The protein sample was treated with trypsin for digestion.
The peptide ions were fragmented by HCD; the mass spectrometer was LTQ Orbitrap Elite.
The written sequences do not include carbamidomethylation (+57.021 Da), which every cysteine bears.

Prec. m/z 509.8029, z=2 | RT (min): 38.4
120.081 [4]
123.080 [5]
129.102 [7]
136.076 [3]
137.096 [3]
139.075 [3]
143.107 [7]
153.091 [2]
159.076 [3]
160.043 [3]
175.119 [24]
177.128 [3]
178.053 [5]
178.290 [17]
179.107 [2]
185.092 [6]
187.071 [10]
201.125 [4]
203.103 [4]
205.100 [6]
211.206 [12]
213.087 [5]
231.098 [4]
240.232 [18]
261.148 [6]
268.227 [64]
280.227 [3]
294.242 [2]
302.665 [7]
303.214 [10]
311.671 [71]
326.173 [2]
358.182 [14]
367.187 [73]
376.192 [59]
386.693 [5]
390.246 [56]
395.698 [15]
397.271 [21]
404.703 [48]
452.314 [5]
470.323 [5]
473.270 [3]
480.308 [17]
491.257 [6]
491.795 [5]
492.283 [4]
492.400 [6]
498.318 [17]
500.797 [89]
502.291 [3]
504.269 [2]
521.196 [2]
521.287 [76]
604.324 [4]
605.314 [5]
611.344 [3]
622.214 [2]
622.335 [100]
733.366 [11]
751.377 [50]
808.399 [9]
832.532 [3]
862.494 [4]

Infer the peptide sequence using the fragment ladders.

Given a precursor m/z of 509.8029 and a charge of 2+, the neutral mass equals 1017.591 Da.

y ions read from the C-terminal end; the starting point is water plus a proton (19.018):
y1 175.119: +156.101 = R
y2 303.214: +128.095 = K
y3 390.246: +87.032 = S
y4 521.287: +131.041 = M
y5 622.335: +101.048 = T
y6 751.377: +129.042 = E
Gap from the last y ion to MH+: 267.22 = G with the terminal +210.20

b series | from N-terminus | start H+ (1.007):
b1 268.227: +267.220 = G with the terminal +210.20
b2 397.271: +129.044 = E
b3 498.318: +101.047 = T

(myr)-GETMSKR matches; calculated mass 1017.589 Da.

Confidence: 0.90
Peaks accounted for: 175.12 = y1, 203.10 = ET-CO internal, 213.09 = ET-H2O internal, 231.10 = ET internal, 240.23 = a1, 261.15 = y4^2, 268.23 = b1, 302.67 = y5-H2O^2, 303.21 = y2, 311.67 = y5^2, 367.19 = y6-H2O^2, 376.19 = y6^2, 390.25 = y3, 397.27 = b2, 470.32 = a3, 480.31 = b3-H2O, 498.32 = b3, 500.80 = prec-H2O^2, 521.29 = y4, 604.32 = y5-H2O, 605.31 = y5-NH3, 611.34 = b4-H2O, 622.34 = y5, 733.37 = y6-H2O, 751.38 = y6